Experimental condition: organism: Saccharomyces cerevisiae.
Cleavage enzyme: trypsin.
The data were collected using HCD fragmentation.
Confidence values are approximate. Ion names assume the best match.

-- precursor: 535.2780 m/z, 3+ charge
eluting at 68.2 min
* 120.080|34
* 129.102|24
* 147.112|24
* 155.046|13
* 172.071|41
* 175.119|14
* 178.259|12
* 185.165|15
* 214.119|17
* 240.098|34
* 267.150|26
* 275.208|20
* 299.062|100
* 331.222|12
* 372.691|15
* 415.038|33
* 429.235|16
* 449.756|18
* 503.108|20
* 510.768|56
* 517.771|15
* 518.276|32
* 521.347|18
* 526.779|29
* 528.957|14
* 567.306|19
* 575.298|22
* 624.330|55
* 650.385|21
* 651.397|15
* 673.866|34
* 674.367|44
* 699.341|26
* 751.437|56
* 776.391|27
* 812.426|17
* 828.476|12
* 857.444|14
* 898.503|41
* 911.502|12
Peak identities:
- y1, 175.119
- y2, 331.222
- y6 2+, 372.691
- y7 2+, 429.235
- y8 2+, 510.768
- y9 2+, 567.306
- y10 2+, 624.330
- y11 2+, 673.866
- b2-H2O, 240.098
- y11 2+ 13C, 674.367
Match: EQVNIYISPNDRR (0.99)
Modified residues: none; Formula: C68H110N22O23; Calculated mass: 1602.8114 Da; Mass error: +0.5 ppm; Matched intensity: 28%; Precursor neutral mass: 1602.812 Da